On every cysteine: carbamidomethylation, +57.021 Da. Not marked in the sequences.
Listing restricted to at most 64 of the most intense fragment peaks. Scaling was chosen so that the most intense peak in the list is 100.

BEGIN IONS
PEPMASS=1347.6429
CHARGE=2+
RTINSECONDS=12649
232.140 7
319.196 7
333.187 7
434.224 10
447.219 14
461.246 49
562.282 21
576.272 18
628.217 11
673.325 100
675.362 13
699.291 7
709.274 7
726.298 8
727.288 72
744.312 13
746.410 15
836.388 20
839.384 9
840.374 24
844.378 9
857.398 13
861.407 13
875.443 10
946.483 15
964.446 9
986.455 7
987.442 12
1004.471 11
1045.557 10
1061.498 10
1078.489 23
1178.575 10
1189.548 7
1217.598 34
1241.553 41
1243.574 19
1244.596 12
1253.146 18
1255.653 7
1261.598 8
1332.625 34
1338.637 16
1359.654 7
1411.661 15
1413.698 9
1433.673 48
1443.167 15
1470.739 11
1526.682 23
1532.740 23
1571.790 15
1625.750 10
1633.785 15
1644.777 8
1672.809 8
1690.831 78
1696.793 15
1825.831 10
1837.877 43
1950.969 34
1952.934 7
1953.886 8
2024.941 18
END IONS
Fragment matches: 319.196 y(3) +ATK | 434.224 y(4) +D | 562.282 y(5) +Q | 675.362 y(6) +I | 746.410 y(7) +A | 875.443 y(8) +E | 946.483 y(9) +A | 1045.557 y(10) +V | 1217.598 y(12) +GD | 1332.625 y(13) +N[Deamidated] | 1433.673 y(14) +T | 1532.740 y(15) +V | 1633.785 y(16) +T | 1690.831 y(17) +G | 1837.877 y(18) +F | 1950.969 y(19) +L | 744.312 b(7) | 857.398 b(8) +L | 1004.471 b(9) +F | 1061.498 b(10) +G | 1261.598 b(12) +TV | 1672.809 y(17)-H2O | 628.217 b(6)-NH3 | 726.298 b(7)-H2O | 727.288 b(7)-NH3 | 839.384 b(8)-H2O | 840.374 b(8)-NH3 | 986.455 b(9)-H2O | 987.442 b(9)-NH3 | 1338.637 p-H2O²⁺
First choice: QTGEDNVLFGTVTN[Deamidated]GDVAEAIQDATK, firm
Modified residues: deamidation on N14
Chemical formula: C113H180N30O46
Explained intensity: 53%
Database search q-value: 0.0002

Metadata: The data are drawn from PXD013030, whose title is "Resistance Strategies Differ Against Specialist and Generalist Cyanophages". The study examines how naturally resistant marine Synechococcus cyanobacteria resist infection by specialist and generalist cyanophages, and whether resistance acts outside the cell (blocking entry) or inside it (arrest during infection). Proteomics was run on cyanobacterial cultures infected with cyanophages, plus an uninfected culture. The sample: organism: Synechococcus; treatment: uninfected. Protease: trypsin. Fragmentation was carried out by HCD, with Q Exactive as the instrument.